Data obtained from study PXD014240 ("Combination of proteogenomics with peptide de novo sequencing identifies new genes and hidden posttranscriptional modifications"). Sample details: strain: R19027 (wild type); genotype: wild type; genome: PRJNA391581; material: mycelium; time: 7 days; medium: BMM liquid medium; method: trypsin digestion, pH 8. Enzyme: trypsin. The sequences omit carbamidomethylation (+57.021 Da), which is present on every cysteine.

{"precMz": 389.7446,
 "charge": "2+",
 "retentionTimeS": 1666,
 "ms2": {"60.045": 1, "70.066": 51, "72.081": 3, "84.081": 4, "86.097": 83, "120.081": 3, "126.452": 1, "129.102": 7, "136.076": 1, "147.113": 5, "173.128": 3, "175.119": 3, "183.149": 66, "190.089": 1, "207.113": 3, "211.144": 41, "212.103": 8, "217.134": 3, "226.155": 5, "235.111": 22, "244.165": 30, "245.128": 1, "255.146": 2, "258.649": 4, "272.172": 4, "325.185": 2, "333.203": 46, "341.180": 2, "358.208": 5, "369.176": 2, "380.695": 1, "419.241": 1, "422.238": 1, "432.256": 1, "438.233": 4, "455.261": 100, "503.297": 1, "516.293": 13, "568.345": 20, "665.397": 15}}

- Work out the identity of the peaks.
  y_1 +K 147.113
y_2 +P 244.165
y_3 +N 358.208
y_4 +P 455.261
y_5 +L 568.345
y_6 +P 665.397
y_6^2 333.203
b_2 +LP 211.144
y_1-18 129.102
y_2-18 226.155
y_3-17 341.180
y_4-17 438.233
a_2 183.149
int(PN) 212.103
int(LPN) 325.185
int(PLPN) 422.238
imm. P 70.066
imm. K-17 84.081
imm. L/I 86.097

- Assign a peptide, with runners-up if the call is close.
  - LPLPNPK (prob. 0.99)

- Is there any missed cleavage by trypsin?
  No missed cleavages.

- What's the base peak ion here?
  That peak, m/z 455.261, is y_4: the last 4 residues (PNPK), charge 1+.

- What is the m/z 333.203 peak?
  The identity of the m/z 333.203 peak is y_6^2: the last 6 residues (PLPNPK), charge 2+.